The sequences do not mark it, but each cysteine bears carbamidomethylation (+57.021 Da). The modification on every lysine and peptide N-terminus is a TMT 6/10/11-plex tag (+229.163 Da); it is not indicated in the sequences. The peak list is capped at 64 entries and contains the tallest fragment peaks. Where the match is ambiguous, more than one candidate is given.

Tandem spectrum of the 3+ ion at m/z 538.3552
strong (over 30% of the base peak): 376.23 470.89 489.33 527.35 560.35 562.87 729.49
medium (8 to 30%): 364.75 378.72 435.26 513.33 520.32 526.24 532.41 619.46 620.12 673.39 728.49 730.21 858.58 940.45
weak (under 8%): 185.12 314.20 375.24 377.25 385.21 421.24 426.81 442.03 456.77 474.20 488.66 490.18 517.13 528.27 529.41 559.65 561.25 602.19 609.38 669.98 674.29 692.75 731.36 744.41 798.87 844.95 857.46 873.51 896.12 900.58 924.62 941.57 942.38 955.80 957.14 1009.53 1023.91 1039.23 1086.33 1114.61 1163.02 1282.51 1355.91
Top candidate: RLQELALALK
Confidence: very strong, 99%
Other possibilities: nothing close
Formula: C68[13C]8H135N17[15N]2O18
Error: -0.2 ppm
Share of listed intensity explained: 68%
From protein: Transmembrane protein 120A (TMEM120A, Q9BXJ8)
Taxon: Homo sapiens
Measured neutral mass: 1612.044 Da
Stretches of unproven order: R1-L2
Ions assigned:
376.23	y1
489.33	y2
560.35	y3
673.39	y4
744.41	y5
857.46	y6
1114.61	y8
314.20	b3²⁺
378.72	b4²⁺
435.26	b5²⁺
940.45	b6
470.89	b6²⁺
527.35	b7²⁺
562.87	b8²⁺
619.46	b9²⁺
609.38	b3-H2O
728.49	a4
532.41	prec-H2O³⁺
377.25	y1 M+1
490.18	y2 M+1
561.25	y3 M+1
674.29	y4 M+1
941.57	b6 M+1

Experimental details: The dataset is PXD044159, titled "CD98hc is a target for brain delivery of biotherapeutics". Taxon: Homo sapiens. Brain capillaries lysed in DDM buffer, sonicated, reduced/alkylated, TCA-precipitated, LysC/trypsin digested, TMT 10-plex labelled, pooled, high-pH reversed-phase fractionated into 8 fractions; LC-MS2/MS3 on Orbitrap Fusion. Digested with trypsin. Spectra from Orbitrap Fusion, fragmentation method CID. MS2 resolution: low (0.5 m/z tolerance).